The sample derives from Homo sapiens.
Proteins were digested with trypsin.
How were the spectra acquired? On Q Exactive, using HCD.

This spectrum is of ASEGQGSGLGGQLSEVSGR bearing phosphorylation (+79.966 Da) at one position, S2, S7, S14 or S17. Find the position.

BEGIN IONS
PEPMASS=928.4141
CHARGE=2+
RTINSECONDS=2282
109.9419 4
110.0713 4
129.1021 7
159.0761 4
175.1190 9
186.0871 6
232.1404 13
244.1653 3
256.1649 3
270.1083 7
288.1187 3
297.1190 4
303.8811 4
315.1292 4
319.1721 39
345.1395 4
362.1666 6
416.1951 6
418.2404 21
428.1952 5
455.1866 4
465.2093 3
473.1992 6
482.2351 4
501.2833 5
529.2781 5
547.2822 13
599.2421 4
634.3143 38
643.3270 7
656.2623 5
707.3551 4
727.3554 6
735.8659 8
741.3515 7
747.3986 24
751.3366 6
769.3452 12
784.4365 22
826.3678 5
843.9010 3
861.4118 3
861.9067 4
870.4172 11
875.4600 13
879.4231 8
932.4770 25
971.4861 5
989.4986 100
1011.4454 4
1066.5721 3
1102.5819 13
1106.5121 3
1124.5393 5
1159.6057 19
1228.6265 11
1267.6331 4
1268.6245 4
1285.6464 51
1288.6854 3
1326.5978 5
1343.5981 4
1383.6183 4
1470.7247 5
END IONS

The site that agrees with b2 at 159.0761, b5 at 473.1992 and y13 at 1326.5978 is S7 and not S2. Checked against y6 at 634.3143, y9 at 932.4770 and y10 at 989.4986: S7 fits, no fit for S14. On the basis of y3 at 319.1721, y6 at 634.3143 and y10 at 989.4986, the site that fits is S7, not S17. Result: site S7, ASEGQGS[Phospho]GLGGQLSEVSGR.

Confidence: high
Fragment assignments: b2 159.0761 | y1 175.1190 | GQ internal 186.0871 | y2 232.1404 | b3-H2O 270.1083 | b3 288.1187 | EGQ-H2O internal 297.1190 | EGQ internal 315.1292 | y3 319.1721 | b4 345.1395 | y4 418.2404 | b5-H2O 455.1866 | b5 473.1992 | y5 547.2822 | b7-H3PO4 599.2421 | y6 634.3143 | y14-H3PO4++ 643.3270 | b8-H3PO4 656.2623 | y15-H3PO4++ 707.3551 | y16-H3PO4++ 735.8659 | y7 747.3986 | b9-H3PO4 769.3452 | b10-H3PO4 826.3678 | y18-H3PO4++ 843.9010 | y8 875.4600 | precursor-H3PO4++ 879.4231 | y9 932.4770 | y10-H2O 971.4861 | y10 989.4986 | b12-H3PO4 1011.4454 | y11 1102.5819 | b13-H3PO4 1124.5393 | y12 1159.6057 | y13-H3PO4 1228.6265 | y14-H3PO4 1285.6464 | y13 1326.5978 | y14 1383.6183 | y16-H3PO4 1470.7247